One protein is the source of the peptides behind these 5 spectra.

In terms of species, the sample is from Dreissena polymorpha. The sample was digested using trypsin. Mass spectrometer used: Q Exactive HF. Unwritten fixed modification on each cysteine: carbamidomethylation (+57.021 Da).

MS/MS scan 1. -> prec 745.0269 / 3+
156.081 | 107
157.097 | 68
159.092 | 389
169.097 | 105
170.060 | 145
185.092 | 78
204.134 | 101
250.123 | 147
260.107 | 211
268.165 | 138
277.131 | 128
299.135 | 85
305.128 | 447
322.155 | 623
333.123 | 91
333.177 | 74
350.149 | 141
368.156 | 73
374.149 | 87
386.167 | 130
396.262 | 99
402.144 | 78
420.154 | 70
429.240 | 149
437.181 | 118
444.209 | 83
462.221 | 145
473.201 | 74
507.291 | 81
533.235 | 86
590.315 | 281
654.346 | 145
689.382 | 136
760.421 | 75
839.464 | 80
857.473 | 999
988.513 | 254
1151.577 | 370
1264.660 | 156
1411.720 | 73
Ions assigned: 204.13 [y2 +GK] | 333.18 [y3 +E] | 462.22 [y4 +E] | 590.32 [y5 +K] | 689.38 [y6 +V] | 760.42 [y7 +A] | 857.47 [y8 +P] | 429.24 [y8++] | 988.51 [y9 +M] | 1151.58 [y10 +Y] | 1264.66 [y11 +I] | 1411.72 [y12 +F] | 350.15 [b2 +WY] | 437.18 [b3 +S] | 444.21 [y4-H2O] | 839.46 [y8-H2O] | 322.16 [a2] | 157.10 [int. SP-CO] | 169.10 [int. PA] | 185.09 [int. SP] | 268.17 [int. PAV] | 299.14 [int. PSN] | 386.17 [int. SPSN] | 396.26 [int. PAVK] | 533.24 [int. PSNSF] | 654.35 [int. PAVKEE] | 159.09 [imm. W]
Likeliest peptide: WYSPSNSFIYMPAVKEEGK [99%]

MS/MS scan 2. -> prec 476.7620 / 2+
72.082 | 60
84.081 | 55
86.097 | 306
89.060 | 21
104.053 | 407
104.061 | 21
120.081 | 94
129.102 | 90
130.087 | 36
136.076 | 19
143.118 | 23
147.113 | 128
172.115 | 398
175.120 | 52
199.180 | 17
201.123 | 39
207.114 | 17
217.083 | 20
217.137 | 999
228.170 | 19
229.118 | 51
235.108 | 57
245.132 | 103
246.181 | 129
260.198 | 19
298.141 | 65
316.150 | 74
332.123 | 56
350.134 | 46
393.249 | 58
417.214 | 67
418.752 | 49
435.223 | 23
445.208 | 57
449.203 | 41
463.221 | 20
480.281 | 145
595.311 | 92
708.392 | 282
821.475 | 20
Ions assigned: 147.11 [y1 +K] | 246.18 [y2 +V] | 393.25 [y3 +F] | 480.28 [y4 +S] | 595.31 [y5 +D] | 708.39 [y6 +L] | 821.48 [y7 +I] | 245.13 [b2 +MI] | 129.10 [y1-H2O] | 130.09 [y1-NH3] | 228.17 [y2-H2O] | 217.14 [a2] | 201.12 [int. LD-CO] | 207.11 [int. SF-CO] | 229.12 [int. LD] | 235.11 [int. SF] | 298.14 [int. LDS-H2O] | 316.15 [int. LDS] | 332.12 [int. DSF-H2O] | 350.13 [int. DSF] | 449.20 [int. DSFV] | 463.22 [int. LDSF] | 72.08 [imm. V] | 84.08 [imm. K-NH3] | 86.10 [imm. L/I] | 104.05 [imm. M] | 120.08 [imm. F]
Likeliest peptide: MILDSFVK [99%]

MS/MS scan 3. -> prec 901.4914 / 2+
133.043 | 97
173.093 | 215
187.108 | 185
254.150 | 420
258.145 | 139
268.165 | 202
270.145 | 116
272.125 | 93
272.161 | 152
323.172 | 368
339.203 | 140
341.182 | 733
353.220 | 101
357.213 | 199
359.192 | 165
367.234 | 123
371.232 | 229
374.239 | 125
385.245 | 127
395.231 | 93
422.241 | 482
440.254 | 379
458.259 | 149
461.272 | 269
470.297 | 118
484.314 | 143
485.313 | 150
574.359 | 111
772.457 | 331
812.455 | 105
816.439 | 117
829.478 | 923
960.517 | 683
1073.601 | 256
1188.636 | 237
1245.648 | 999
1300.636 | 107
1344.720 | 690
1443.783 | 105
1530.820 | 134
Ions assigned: 374.24 [y3 +NLK] | 461.27 [y4 +S] | 574.36 [y5 +L] | 772.46 [y7 +PT] | 829.48 [y8 +G] | 960.52 [y9 +M] | 1073.60 [y10 +I] | 1188.64 [y11 +D] | 1245.65 [y12 +G] | 1344.72 [y13 +V] | 1443.78 [y14 +V] | 1530.82 [y15 +S] | 173.09 [b2 +AT] | 272.16 [b3 +V] | 359.19 [b4 +S] | 458.26 [b5 +V] | 357.21 [y3-NH3] | 812.46 [y8-NH3] | 254.15 [b3-H2O] | 341.18 [b4-H2O] | 440.25 [b5-H2O] | 187.11 [int. VS] | 272.13 [int. VGD] | 385.25 [int. VSVV]
Likeliest peptide: ATVSVVGDIMGPTLSNLK [99%]

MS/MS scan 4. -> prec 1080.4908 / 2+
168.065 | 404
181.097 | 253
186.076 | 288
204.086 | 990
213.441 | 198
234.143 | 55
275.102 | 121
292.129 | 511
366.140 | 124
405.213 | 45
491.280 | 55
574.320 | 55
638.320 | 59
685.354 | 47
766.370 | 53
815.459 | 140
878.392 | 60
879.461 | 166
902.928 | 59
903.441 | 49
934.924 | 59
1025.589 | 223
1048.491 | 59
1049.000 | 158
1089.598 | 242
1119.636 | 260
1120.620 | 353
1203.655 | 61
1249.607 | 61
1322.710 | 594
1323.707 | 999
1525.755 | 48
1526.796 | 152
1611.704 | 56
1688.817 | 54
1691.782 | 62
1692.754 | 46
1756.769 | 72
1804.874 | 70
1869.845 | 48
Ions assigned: 234.14 [y2 +SK] | 491.28 [y4 +KE] | 638.32 [y5 +M(ox)] | 766.37 [y6 +Q] | 879.46 [y7 +L] | 1089.60 [y9 +PI] | 1249.61 [y10 +C] | 1611.70 [y13 +DCS] | 878.39 [y15++ +GS] | 934.92 [y16++ +L] | 292.13 [b2 +YQ] | 405.21 [b3 +L] | 574.32 [y5-CH4SO] | 815.46 [y7-CH4SO] | 902.93 [y16-CH4SO++] | 275.10 [b2-NH3] | 1048.49 [parent-CH4SO++]
Likeliest peptide: YQLGSDCSCPILQM(ox)KESK [99%]

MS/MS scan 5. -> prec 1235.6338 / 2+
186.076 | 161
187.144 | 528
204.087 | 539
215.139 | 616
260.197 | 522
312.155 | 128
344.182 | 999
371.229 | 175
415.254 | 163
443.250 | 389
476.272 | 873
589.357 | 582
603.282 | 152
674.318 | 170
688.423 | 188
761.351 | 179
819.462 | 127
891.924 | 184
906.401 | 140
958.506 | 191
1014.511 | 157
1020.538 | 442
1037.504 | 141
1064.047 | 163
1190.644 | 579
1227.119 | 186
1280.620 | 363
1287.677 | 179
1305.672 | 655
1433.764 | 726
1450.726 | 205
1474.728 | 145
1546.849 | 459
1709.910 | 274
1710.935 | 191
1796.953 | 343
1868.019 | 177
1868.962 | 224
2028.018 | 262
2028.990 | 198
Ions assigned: 260.20 [y2 +IK] | 476.27 [y4 +SE] | 589.36 [y5 +I] | 688.42 [y6 +V] | 819.46 [y7 +M] | 1020.54 [y9 +SN] | 1190.64 [y11 +GI] | 1305.67 [y12 +D] | 1433.76 [y13 +K] | 1546.85 [y14 +L] | 1709.91 [y15 +Y] | 1796.95 [y16 +S] | 2028.02 [y18 +CA] | 1014.51 [y18++] | 1064.05 [y19++ +V] | 215.14 [b2 +TL] | 344.18 [b3 +E] | 443.25 [b4 +V] | 603.28 [b5 +C] | 674.32 [b6 +A] | 761.35 [b7 +S] | 1037.50 [b9 +YL] | 1280.62 [b11 +KD] | 1450.73 [b13 +GI] | 891.92 [b16++ +SNM] | 371.23 [y3-H2O] | 906.40 [b8-H2O] | 187.14 [a2] | 415.25 [a4] | 1227.12 [parent-NH3++]
Likeliest peptide: TLEVCASYLKDGISNMVISEIK [99%]

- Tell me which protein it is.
  Alpha-2-macroglobulin (DPMN_107739, A0A9D4K7I7).